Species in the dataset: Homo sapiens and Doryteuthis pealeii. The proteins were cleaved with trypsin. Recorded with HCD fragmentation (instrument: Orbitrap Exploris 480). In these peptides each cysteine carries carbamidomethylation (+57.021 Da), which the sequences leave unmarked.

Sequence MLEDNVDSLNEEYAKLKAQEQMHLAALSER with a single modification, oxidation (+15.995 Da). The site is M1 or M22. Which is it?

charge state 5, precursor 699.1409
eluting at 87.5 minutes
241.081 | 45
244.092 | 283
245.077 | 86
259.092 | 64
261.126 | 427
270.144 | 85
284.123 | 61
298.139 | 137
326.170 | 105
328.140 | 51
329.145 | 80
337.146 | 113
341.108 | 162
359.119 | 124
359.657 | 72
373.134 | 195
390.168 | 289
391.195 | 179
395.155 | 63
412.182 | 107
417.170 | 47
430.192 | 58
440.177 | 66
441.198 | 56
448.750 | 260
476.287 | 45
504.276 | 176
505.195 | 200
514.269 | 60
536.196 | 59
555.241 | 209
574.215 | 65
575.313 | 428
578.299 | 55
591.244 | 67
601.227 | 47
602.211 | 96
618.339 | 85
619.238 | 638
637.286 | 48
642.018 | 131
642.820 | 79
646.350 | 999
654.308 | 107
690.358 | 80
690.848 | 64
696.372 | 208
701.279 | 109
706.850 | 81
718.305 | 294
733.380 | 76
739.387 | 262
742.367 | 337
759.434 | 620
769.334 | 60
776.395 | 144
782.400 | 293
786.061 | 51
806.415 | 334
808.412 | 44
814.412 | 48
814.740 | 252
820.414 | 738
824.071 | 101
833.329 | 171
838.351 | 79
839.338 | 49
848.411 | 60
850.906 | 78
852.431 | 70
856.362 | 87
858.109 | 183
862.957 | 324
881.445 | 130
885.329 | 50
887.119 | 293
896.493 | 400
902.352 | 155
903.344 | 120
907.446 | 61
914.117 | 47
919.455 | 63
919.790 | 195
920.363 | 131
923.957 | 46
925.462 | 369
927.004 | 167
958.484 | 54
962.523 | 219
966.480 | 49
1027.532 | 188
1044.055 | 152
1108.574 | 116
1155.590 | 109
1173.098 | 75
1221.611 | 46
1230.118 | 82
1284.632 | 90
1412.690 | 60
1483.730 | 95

It is on M1, making the peptide M(+15.99)LEDNVDSLNEEYAKLKAQEQMHLAALSER. The signal assigned to b2 at 261.126, b5 at 619.238 and y21^3 at 820.414 is compatible with M1 and not with M22.

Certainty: high
Peak annotations: 241.081 [internal EE-H2O], 244.092 [internal NE], 245.077 [internal ED], 259.092 [internal EE], 261.126 [b2], 326.170 [b3-CH4SO], 329.145 [internal DNV], 341.108 [internal EDN-H2O], 359.119 [internal EDN], 373.134 [internal NEE], 390.168 [b3], 391.195 [y3], 430.192 [internal DSLN], 441.198 [b4-CH4SO], 448.750 [y8^2], 476.287 [internal YAKL], 504.276 [y4], 505.195 [b4], 514.269 [y9^2], 536.196 [internal NEEY], 555.241 [b5-CH4SO], 575.313 [y5], 578.299 [y10^2], 591.244 [a5], 601.227 [b5-H2O], 602.211 [b5-NH3], 618.339 [y16^3], 619.238 [b5], 642.018 [y17^3], 642.820 [y11^2], 646.350 [y6], 654.308 [b6-CH4SO], 696.372 [y18^3], 701.279 [b6-NH3], 706.850 [y12^2], 718.305 [b6], 739.387 [y19^3], 742.367 [y13^2], 759.434 [y7], 769.334 [b7-CH4SO], 782.400 [y20^3], 806.415 [y14^2], 820.414 [y21^3], 833.329 [b7], 856.362 [b8-CH4SO], 858.109 [y22^3], 862.957 [y15^2], 887.119 [y23^3], 896.493 [y8], 902.352 [b8-H2O], 903.344 [b8-NH3], 920.363 [b8], 925.462 [y24^3], 927.004 [y16^2], 958.484 [y25^3], 962.523 [y17^2], 1027.532 [y9], 1044.055 [y18^2], 1108.574 [y19^2], 1155.590 [y10], 1173.098 [y20^2], 1221.611 [y21-NH3^2], 1230.118 [y21^2], 1284.632 [y11], 1412.690 [y12], 1483.730 [y13]